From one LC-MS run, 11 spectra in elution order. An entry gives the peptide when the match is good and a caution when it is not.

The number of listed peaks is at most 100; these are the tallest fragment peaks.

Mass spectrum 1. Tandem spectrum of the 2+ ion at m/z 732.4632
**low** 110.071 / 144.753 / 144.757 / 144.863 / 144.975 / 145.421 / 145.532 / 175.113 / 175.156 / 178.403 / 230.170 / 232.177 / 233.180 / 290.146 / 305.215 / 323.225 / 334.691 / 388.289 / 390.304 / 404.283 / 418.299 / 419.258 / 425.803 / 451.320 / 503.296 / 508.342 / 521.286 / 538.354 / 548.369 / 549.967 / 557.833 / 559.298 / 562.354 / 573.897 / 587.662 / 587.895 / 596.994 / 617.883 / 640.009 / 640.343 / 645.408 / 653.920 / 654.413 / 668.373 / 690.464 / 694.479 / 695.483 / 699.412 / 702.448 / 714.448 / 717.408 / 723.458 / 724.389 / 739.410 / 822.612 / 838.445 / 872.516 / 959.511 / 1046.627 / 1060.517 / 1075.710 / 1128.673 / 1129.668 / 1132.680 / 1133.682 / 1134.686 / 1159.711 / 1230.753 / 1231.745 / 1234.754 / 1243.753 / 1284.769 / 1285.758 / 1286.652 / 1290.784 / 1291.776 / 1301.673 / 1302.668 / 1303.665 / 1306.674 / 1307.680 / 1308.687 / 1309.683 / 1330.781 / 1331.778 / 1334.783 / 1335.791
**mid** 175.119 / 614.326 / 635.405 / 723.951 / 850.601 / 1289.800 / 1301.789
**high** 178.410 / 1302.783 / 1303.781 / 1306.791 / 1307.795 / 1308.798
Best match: (tmtpro)-IK(tmtpro)PQVDR
Estimated probability: 0.85
Close rivals: anything else - 0.15
Modified residues: a TMTpro tag on the N-terminus and a TMTpro tag on K2
Formula: C53[13C]14H116N14[15N]4O17
Matched intensity: 20%
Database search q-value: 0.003
Fragment assignments: y1 = 175.12 | prec-NH3++ = 723.95 | b6 = 1289.80 | y5 = 614.33 | b2 = 850.60 | y6 = 1046.63 | b1 = 418.30 | b6++ = 645.41 | intact tag = 305.22 | b4++ = 538.35 | prec-H2O++ = 723.46 | a1 = 390.30 | b5++ = 587.90 | b4 = 1075.71 | a2 = 822.61 | y2 = 290.15

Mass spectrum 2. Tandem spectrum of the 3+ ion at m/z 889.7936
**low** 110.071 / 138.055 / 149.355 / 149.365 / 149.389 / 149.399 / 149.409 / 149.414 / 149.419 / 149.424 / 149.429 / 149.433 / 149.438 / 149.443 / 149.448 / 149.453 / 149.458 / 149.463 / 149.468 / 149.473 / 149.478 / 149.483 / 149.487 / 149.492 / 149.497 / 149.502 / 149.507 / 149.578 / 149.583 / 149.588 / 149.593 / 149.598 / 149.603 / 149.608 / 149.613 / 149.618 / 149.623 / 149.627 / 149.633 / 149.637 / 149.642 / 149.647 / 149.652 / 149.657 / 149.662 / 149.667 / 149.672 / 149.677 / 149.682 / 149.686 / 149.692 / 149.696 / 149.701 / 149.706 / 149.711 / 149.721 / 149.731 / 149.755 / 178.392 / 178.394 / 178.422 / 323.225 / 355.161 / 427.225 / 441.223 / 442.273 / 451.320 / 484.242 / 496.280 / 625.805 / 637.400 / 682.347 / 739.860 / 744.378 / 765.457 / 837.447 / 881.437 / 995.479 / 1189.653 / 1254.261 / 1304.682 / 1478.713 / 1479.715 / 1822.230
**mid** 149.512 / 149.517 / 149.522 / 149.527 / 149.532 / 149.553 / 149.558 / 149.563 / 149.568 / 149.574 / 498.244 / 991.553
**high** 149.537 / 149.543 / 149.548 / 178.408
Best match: (tmtpro)-HAC(cam)AHNPTGIDPTPEQWK(tmtpro)
Estimated probability: 0.90
Close rivals: none close
Modified residues: a TMTpro tag on the N-terminus, carbamidomethylation on C3 and a TMTpro tag on K18
Formula: C105[13C]14H181N29[15N]4O34S
Matched intensity: 13%
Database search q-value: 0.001
Fragment assignments: b6++ = 498.24 | y5 = 991.55 | b6 = 995.48 | y7 = 1189.65 | y1 = 451.32 | b11++ = 739.86 | b4 = 744.38 | b5 = 881.44 | y2 = 637.40 | b5++ = 441.22 | b9++ = 625.81 | b10++ = 682.35 | y3 = 765.46 | y5++ = 496.28 | b1 = 442.27 | y8 = 1304.68 | b11 13C = 1479.72 | b11 = 1478.71 | imm H = 110.07

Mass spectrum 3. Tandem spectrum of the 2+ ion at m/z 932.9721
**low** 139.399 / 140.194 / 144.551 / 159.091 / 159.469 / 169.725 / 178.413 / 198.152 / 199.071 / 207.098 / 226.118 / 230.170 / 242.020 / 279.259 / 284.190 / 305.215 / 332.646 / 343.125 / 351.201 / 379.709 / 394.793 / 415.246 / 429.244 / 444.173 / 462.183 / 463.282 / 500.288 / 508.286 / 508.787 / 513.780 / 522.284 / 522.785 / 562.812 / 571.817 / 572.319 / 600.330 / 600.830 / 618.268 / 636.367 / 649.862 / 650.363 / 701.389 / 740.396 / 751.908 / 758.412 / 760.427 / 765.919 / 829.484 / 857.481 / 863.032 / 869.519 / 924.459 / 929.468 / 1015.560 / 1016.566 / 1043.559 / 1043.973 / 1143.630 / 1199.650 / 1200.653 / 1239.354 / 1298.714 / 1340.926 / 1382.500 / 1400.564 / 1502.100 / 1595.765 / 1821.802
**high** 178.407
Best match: (tmtpro)-GTHTGVWVGVSGSETS
Estimated probability: 0.99
Close rivals: none close
Modified residues: a TMTpro tag on the N-terminus
Formula: C74[13C]7H126N20[15N]2O28
Matched intensity: 24%
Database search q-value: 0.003
Fragment assignments: b9++ 13C = 600.83 | b9++ = 600.33 | b6 = 857.48 | b7 = 1043.56 | b5 = 758.41 | b8++ = 571.82 | a6 = 829.48 | b10++ 13C = 650.36 | b10++ = 649.86 | b4 = 701.39 | b2 = 463.28 | a7 = 1015.56 | prec-NH3++ = 924.46 | b10 = 1298.71 | y2 = 207.10 | b5-H2O = 740.40 | y5-H2O = 462.18 | b9 = 1199.65 | b8-H2O++ = 562.81 | imm W = 159.09 | intact tag = 305.22

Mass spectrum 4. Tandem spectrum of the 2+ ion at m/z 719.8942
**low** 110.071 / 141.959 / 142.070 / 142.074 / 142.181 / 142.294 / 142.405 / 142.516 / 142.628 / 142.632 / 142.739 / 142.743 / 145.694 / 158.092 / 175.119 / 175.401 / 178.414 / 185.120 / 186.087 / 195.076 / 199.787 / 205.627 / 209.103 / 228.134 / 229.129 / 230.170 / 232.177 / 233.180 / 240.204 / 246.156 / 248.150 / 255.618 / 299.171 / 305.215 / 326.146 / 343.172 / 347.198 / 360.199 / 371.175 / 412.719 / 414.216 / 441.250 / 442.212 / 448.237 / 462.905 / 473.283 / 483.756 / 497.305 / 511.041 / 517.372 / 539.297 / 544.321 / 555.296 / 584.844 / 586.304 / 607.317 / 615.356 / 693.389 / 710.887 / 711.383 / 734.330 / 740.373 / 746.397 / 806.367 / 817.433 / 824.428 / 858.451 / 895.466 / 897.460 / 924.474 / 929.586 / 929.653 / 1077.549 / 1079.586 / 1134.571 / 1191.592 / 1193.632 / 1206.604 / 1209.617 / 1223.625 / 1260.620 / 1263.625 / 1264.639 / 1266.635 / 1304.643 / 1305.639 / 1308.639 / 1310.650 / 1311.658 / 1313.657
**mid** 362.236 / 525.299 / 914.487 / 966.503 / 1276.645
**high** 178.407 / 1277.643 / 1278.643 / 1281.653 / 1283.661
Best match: (tmtpro)-GYPAMAAINAR
Estimated probability: 0.99
Close rivals: none close
Modified residues: a TMTpro tag on the N-terminus
Formula: C57[13C]7H104N16[15N]2O17S
Matched intensity: 27%
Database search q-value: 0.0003
Fragment assignments: y9 = 914.49 | b2 = 525.30 | b7 = 966.50 | b1 = 362.24 | a2 = 497.31 | b4 = 693.39 | y1 = 175.12 | y10 = 1077.55 | b6 = 895.47 | y3-NH3 = 343.17 | b5 = 824.43 | y2 = 246.16 | internal PAMAA = 442.21 | y8 = 817.43 | y6 = 615.36 | y5 = 544.32 | y9-NH3 = 897.46 | b8 = 1079.59 | internal PAMAAI = 555.30 | y7 = 746.40 | prec-NH3++ = 711.38 | y1-NH3 = 158.09 | internal PAMA = 371.18 | b9 = 1193.63 | y4 = 473.28 | y2-NH3 = 229.13 | intact tag = 305.22 | y3 = 360.20 | internal AIN = 299.17 | prec-H2O++ = 710.89

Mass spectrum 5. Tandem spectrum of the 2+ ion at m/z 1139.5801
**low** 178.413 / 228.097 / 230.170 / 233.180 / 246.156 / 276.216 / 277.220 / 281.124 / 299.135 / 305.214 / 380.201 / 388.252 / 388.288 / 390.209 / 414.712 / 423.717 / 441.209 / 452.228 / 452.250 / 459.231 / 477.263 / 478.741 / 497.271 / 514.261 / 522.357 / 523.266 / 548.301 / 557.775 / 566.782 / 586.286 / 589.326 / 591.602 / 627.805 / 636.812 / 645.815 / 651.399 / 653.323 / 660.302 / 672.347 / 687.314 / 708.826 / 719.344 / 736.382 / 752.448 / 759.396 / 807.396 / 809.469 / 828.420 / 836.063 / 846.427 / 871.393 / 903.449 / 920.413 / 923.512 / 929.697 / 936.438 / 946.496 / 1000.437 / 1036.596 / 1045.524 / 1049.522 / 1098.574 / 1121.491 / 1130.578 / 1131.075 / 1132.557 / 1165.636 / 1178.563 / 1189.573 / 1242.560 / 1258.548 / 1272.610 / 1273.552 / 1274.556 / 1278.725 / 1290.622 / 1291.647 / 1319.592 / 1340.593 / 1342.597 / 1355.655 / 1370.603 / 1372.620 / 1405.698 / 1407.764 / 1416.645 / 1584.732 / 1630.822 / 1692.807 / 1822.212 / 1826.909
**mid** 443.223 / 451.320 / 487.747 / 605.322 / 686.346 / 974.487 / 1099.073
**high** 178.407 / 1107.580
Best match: (tmtpro)-M(ox)SGGW(diox)ELELNGTEAK(tmtpro)
Estimated probability: 0.90
Close rivals: none close
Modified residues: a TMTpro tag on the N-terminus, oxidation on M1, dioxidation on W5 and a TMTpro tag on K15
Formula: C85[13C]14H158N20[15N]4O34S
Matched intensity: 33%
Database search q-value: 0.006
Fragment assignments: prec-CH4SO++ = 1107.58 | y1 = 451.32 | y5 = 809.47 | y7 = 1036.60 | y6 = 923.51 | y2 = 522.36 | y9 = 1278.73 | b8-CH4SO = 1178.56 | b6-CH4SO = 936.44 | y3 = 651.40 | y10 = 1407.76 | b8 = 1242.56 | b5-CH4SO = 807.40 | y8 = 1165.64 | prec-NH3++ = 1131.08 | b6 = 1000.44 | b9-CH4SO = 1291.65 | b1 = 452.25 | b7-CH4SO = 1049.52 | b5 = 871.39 | b13-CH4SO = 1692.81 | prec-H2O++ = 1130.58 | b4-CH4SO = 589.33 | y4 = 752.45 | b10-CH4SO = 1405.70 | y14 = 1826.91 | intact tag = 305.21 | b9 = 1355.66 | b4 = 653.32

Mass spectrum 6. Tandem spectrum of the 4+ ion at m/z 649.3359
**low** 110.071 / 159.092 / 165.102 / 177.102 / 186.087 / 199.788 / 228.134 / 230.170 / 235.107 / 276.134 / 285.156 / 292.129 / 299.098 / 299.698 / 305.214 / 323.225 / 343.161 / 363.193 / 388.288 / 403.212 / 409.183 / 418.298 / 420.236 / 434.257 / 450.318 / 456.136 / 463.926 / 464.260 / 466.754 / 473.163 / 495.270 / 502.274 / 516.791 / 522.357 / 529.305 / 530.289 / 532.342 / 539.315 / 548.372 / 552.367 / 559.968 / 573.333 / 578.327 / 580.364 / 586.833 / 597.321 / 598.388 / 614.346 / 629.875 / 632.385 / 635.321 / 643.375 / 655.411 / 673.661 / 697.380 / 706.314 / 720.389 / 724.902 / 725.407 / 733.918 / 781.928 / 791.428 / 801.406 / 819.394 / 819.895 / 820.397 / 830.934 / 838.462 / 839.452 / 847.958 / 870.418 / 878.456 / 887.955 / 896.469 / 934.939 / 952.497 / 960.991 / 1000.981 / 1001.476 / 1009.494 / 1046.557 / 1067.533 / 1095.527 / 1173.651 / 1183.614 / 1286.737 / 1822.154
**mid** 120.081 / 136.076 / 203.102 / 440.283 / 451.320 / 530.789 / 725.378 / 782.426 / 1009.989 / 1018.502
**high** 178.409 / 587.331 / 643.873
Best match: (tmtpro)-LNPTW(ox)NHPDQDTEAGFK(tmtpro)
Estimated probability: 0.65
Close rivals: (tmtpro)-LNP(ox)TWNHPDQDTEAGFK(tmtpro) - 0.05; anything else - 0.30
The doubt is over which residue is modified.
Fragment assignments (top candidate): imm F = 120.08 | y1 = 451.32 | y5-NH3 = 838.46 | y3 = 655.41 | b2 = 532.34 | b11++ 13C = 820.40 | b1 = 418.30 | imm H = 110.07 | b11++ = 819.90 | intact tag = 305.21 | y2 = 598.39 | y2++ = 299.70 | b13++ = 934.94 | b7 = 1183.61 | b12++ = 870.42 | b6 = 1046.56 | imm W = 159.09

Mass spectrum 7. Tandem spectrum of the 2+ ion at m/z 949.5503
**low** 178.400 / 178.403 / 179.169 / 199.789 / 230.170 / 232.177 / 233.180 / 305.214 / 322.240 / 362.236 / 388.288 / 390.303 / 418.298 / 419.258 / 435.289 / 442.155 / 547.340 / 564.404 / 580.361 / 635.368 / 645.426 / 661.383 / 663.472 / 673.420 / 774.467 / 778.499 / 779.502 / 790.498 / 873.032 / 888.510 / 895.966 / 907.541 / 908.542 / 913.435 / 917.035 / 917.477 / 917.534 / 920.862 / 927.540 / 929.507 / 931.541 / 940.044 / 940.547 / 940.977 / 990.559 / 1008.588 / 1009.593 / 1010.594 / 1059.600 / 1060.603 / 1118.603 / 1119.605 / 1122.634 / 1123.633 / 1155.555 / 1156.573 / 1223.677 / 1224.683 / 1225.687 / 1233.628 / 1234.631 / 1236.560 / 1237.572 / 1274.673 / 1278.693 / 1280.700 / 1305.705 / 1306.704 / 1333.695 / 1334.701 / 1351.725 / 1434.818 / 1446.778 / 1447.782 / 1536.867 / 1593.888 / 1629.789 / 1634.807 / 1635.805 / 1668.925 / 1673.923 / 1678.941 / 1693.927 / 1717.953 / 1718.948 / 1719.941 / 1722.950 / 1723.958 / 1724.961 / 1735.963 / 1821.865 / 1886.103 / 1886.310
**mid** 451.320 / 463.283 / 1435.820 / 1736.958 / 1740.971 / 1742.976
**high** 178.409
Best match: (tmtpro)-GTPLTNTEDVLK(tmtpro) at M+2
Estimated probability: 0.99
Close rivals: none close
Modified residues: a TMTpro tag on the N-terminus and a TMTpro tag on K12
Formula: C71[13C]14H144N16[15N]4O27
Matched intensity: 31%
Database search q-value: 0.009
Fragment assignments: b2 = 463.28 | y1 = 451.32 | b9 13C = 1234.63 | prec-NH3++ 13C = 940.55 | y3 = 663.47 | y2 = 564.40 | intact tag = 305.21 | b1 = 362.24 | a2 = 435.29 | b9 = 1233.63 | y7 13C = 1123.63 | b4 = 673.42 | y8 13C2 = 1225.69 | b6 = 888.51 | b5 = 774.47 | y8 13C = 1224.68 | y4 13C = 779.50 | y6 13C2 = 1010.59 | b8 13C = 1119.61 | y6 13C = 1009.59 | y7 = 1122.63 | y4 = 778.50 | a4 = 645.43 | b8 = 1118.60 | y8 = 1223.68 | y5 13C = 908.54 | y5 = 907.54 | prec-NH3++ = 940.04 | y6 = 1008.59

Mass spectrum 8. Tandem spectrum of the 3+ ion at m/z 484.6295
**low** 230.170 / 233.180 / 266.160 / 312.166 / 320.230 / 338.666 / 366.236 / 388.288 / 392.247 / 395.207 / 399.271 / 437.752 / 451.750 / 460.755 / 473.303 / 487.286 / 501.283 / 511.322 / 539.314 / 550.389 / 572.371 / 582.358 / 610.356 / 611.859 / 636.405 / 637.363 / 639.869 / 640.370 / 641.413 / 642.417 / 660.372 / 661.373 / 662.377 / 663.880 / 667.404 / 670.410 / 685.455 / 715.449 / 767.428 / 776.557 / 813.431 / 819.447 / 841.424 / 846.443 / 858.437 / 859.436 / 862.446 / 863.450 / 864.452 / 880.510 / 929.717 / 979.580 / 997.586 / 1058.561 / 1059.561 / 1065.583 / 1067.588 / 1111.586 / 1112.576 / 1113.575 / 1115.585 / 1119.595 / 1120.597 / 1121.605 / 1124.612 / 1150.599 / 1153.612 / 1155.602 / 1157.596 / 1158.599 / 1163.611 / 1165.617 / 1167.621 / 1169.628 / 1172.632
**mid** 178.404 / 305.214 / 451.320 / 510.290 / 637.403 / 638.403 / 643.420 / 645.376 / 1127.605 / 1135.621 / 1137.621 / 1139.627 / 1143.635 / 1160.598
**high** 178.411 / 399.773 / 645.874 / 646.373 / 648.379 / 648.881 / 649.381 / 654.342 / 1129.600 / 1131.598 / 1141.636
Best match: unknown

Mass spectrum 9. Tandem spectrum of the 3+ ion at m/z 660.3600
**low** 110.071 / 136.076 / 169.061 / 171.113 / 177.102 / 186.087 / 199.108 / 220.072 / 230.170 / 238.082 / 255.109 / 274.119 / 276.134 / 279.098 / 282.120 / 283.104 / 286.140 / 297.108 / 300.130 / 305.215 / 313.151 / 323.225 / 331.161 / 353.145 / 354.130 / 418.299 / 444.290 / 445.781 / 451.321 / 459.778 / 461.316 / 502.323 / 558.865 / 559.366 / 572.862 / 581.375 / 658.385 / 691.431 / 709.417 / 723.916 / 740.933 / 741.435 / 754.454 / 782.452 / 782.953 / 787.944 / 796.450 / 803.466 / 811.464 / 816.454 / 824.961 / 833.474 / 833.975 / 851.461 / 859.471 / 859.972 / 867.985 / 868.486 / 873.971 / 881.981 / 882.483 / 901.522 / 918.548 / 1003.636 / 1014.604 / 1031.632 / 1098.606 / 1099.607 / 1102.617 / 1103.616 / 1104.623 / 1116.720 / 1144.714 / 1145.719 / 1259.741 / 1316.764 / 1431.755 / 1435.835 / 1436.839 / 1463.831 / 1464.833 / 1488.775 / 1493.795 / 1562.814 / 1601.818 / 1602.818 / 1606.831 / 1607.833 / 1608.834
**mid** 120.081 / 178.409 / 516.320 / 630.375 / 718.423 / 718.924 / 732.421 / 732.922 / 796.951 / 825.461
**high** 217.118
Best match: (tmtpro)-RPVGGFLLDGFQGNPT
Estimated probability: 0.99
Close rivals: none close
Modified residues: a TMTpro tag on the N-terminus
Formula: C84[13C]7H140N22[15N]2O25
Matched intensity: 62%
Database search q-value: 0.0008
Fragment assignments: y2 = 217.12 | b9++ = 630.38 | imm F = 120.08 | b11++ 13C = 732.92 | b7++ = 516.32 | b12++ 13C = 796.95 | b11++ = 732.42 | b8++ = 572.86 | b14++ 13C = 882.48 | b12++ = 796.45 | b10 = 1316.76 | b9 = 1259.74 | y2-H2O = 199.11 | b13++ = 824.96 | a11 13C = 1436.84 | b14++ = 881.98 | b11 13C = 1464.83 | b6++ = 459.78 | b7 = 1031.63 | b11 = 1463.83 | a11 = 1435.84 | a8 = 1116.72 | b6 = 918.55 | b1 = 461.32 | a7 = 1003.64 | b8 13C = 1145.72 | b8 = 1144.71 | internal QGN = 300.13 | b6-NH3 = 901.52 | internal FQ = 276.13 | internal QG = 186.09 | b13-NH3++ = 816.45 | intact tag = 305.22 | b5-NH3 = 754.45 | b7-NH3 = 1014.60 | internal LDG = 286.14 | y3 = 331.16 | y3-H2O = 313.15

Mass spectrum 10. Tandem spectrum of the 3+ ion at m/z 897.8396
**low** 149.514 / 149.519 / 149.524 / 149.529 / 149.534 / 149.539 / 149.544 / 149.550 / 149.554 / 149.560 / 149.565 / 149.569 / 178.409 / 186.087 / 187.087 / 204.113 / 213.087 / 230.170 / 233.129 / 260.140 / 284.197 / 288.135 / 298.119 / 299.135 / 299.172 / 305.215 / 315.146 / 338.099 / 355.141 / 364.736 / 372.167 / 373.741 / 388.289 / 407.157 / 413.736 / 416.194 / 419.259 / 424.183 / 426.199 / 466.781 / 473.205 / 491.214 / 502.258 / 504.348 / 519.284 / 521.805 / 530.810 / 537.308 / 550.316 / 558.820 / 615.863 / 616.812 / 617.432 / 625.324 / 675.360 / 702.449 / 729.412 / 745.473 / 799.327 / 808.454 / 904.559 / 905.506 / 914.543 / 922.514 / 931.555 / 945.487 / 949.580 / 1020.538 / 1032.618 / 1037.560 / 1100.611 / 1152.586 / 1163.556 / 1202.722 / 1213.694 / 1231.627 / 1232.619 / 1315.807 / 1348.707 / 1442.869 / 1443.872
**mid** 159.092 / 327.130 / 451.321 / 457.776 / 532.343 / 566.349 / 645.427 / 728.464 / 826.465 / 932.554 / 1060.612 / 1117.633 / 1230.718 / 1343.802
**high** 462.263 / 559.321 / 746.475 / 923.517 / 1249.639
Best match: (tmtpro)-NLLTWQGLIVPDNPPYDK(tmtpro)
Estimated probability: 0.99
Close rivals: none close
Modified residues: a TMTpro tag on the N-terminus and a TMTpro tag on K18
Formula: C113[13C]14H197N25[15N]4O34
Matched intensity: 73%
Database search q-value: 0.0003
Fragment assignments: y5 = 923.52 | b4 = 746.48 | y5++ = 462.26 | y8 = 1249.64 | b3 = 645.43 | y4 = 826.47 | b7 = 1117.63 | b8 = 1230.72 | y1 = 451.32 | imm W = 159.09 | b5 = 932.55 | b4-H2O = 728.46 | internal PDN = 327.13 | b9 = 1343.80 | b6 = 1060.61 | y2 = 566.35 | b2 = 532.34 | y6 = 1037.56 | b10 13C = 1443.87 | internal WQ = 315.15 | b10 = 1442.87 | y3 = 729.41 | internal WQG = 372.17 | y4++ = 413.74 | y8++ = 625.32 | b5-H2O = 914.54 | internal PD = 213.09 | internal QG = 186.09 | b1 = 419.26 | y8-NH3 = 1232.62 | a8 = 1202.72 | internal PDNP = 424.18 | y9 = 1348.71 | internal QGL = 299.17 | internal TWQ = 416.19 | a5 = 904.56 | internal PPYD = 473.21 | y7 = 1152.59 | y5-H2O = 905.51 | intact tag = 305.22 | internal TW = 288.14 | y8-H2O = 1231.63 | internal VPDN = 426.20 | a3 = 617.43 | a2 = 504.35 | internal GLI = 284.20 | y8-NH3++ = 616.81 | b7-NH3 = 1100.61 | a6 = 1032.62 | y6++ = 519.28 | b8-NH3 = 1213.69 | y6-NH3 = 1020.54 | y4-H2O = 808.45 | a9 = 1315.81 | internal TW-CO = 260.14

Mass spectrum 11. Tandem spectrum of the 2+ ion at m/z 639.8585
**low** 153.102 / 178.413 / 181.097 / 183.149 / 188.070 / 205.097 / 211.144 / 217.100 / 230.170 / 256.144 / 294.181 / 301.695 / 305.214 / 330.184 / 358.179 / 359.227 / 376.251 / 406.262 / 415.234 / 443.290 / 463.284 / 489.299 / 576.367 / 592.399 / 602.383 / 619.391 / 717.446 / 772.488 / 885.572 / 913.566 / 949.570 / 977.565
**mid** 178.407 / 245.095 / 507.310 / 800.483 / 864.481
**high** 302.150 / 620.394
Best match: (tmtpro)-TTLPM(ox)LPW
Estimated probability: 0.99
Close rivals: none close
Modified residues: a TMTpro tag on the N-terminus and oxidation on M5
Formula: C54[13C]7H96N10[15N]2O15S
Matched intensity: 81%
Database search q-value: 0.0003
Fragment assignments: y2 = 302.15 | b3 = 620.39 | b5 = 864.48 | b2 = 507.31 | internal PM(ox) = 245.10 | b5-CH4SO = 800.48 | b3-H2O = 602.38 | a3 = 592.40 | y1 = 205.10 | b1 = 406.26 | b6 = 977.57 | a6 = 949.57 | y3 = 415.23 | b6-CH4SO = 913.57 | internal LPM(ox) = 358.18 | b2-H2O = 489.30 | b4 = 717.45 | internal LP-CO = 183.15 | internal LP = 211.14 | intact tag = 305.21 | internal PM(ox)-CO = 217.10

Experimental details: Origin (species): Homo sapiens. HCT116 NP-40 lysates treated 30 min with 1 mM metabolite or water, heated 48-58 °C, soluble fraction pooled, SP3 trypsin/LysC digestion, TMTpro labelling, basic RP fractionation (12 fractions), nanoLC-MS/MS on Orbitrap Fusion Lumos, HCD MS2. Sample conditions: strain: HCT116; material: cell lysate; extract: soluble fraction after 48-58 °C heat gradient; multiplexed treatments: water control, O-acetyl-ADP-ribose, ADP-ribose, nicotinamide, NAD, AMP (1 mM each). Cleavage enzyme: trypsin. Note that the data were acquired on Orbitrap Fusion Lumos with HCD fragmentation.